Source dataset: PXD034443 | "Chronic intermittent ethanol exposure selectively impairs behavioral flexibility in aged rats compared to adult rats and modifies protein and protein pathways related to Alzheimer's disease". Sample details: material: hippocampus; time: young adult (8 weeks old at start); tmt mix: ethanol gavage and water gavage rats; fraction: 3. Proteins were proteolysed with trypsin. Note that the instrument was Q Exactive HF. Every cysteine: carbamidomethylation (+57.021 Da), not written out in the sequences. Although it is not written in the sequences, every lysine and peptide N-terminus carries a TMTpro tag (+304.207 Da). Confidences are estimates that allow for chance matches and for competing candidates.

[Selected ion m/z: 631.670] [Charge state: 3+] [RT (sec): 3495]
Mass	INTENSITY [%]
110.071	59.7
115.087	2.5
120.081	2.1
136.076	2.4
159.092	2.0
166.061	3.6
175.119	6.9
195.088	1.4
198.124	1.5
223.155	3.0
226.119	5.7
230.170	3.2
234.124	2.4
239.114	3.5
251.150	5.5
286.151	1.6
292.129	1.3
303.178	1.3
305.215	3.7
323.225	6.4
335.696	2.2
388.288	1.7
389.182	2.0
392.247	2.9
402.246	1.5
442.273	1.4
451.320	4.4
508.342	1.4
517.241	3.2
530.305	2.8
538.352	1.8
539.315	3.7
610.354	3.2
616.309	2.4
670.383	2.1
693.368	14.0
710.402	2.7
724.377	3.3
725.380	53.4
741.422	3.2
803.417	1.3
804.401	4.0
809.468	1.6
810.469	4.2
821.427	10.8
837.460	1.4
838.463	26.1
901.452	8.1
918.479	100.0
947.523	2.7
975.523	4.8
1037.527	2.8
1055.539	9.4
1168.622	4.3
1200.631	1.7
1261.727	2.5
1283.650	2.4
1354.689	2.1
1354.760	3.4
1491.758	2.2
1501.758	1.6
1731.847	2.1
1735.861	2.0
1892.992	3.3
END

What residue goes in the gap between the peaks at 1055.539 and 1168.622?
The spacing of 113.083 matches leucine or isoleucine (L/I), whose residue mass is 113.084.

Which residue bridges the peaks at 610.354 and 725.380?
The spacing comes out at 115.026. That corresponds to aspartate (D), residue mass 115.027.

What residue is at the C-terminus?
It is arginine (R).

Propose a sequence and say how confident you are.
SFADLHPQYQVQR
Match confidence: 0.99

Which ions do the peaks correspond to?
Imm-H = 110.071, Imm-F = 120.081, Imm-Y = 136.076, y_1 = 175.119, internal-PQ-CO = 198.124, internal-LH-CO = 223.155, internal-PQ = 226.119, internal-LH = 251.150, y_2-NH3 = 286.151, internal-QY = 292.129, y_2 = 303.178, whole tag = 305.215, internal-PQY = 389.182, b_1 = 392.247, y_3 = 402.246, internal-PQYQ = 517.241, y_4 = 530.305, b_2 = 539.315, b_3 = 610.354, internal-PQYQV = 616.309, y_5 = 693.368, b_4 = 725.380, y_6-NH3 = 804.401, a_5 = 810.469, y_6 = 821.427, b_5 = 838.463, y_7-NH3 = 901.452, y_7 = 918.479, a_6 = 947.523, b_6 = 975.523, y_8 = 1055.539, y_9 = 1168.622, b_8 = 1200.631, y_10 = 1283.650, y_11 = 1354.689, b_10 = 1491.758, y_12 = 1501.758, p = 1892.992

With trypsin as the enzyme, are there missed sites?
None were missed.

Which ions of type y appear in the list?
y1, y2, y3, y4, y5, y6, y7, y8, y9, y10, y11 and y12.

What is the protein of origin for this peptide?
Integrin beta (Itgb2, A0A9K3Y824), residues 83 to 95.

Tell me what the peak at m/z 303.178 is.
The ion y_2 accounts for m/z 303.178: the last 2 residues (QR), charge 1+.